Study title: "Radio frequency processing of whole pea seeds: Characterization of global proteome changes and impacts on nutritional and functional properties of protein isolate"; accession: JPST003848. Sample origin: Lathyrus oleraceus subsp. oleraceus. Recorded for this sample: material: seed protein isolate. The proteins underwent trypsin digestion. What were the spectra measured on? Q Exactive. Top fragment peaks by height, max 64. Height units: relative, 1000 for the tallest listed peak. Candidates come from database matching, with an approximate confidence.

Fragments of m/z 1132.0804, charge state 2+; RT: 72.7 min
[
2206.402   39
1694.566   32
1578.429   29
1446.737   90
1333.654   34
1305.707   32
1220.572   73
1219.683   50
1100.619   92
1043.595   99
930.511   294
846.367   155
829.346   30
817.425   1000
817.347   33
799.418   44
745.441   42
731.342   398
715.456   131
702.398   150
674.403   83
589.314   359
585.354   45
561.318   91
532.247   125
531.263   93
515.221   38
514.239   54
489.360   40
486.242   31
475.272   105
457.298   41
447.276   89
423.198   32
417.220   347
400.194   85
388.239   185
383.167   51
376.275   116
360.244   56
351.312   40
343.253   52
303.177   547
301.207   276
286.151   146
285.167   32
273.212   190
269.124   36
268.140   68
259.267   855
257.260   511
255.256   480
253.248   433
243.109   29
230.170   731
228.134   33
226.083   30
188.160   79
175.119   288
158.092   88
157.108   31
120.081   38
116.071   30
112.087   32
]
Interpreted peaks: 112.087 is imm(R-NH3) | 120.081 is imm(F) | 157.108 is y1-H2O | 158.092 is y1-NH3 | 175.119 is y1 | 228.134 is internal NL | 230.170 is whole tag | 243.109 is internal NQ | 273.212 is a1 | 285.167 is y2-H2O | 286.151 is y2-NH3 | 301.207 is b1 | 303.177 is y2 | 360.244 is a2 | 388.239 is b2 | 400.194 is y3-NH3 | 417.220 is y3 | 447.276 is a3 | 475.272 is b3 | 514.239 is y4-NH3 | 531.263 is y4 | 561.318 is a4 | 589.314 is b4 | 674.403 is a5 | 702.398 is b5 | 731.342 is y6 | 799.418 is b6-H2O | 817.425 is b6 | 829.346 is y7-NH3 | 846.367 is y7 | 930.511 is b7 | 1043.595 is b8 | 1100.619 is b9 | 1220.572 is y11 | 1333.654 is y12 | 1446.737 is y13
Peptide: [TMT6plex]-ASSNLDLLGFGIN[Deamidated]AENNQR (likely); alternatively [TMT6plex]-ASSNLDLLGFGINAEN[Deamidated]NQR (long shot); alternatively [TMT6plex]-ASSNLDLLGFGINAENN[Deamidated]QR (long shot)
Positional isomers that this scan does not fully resolve.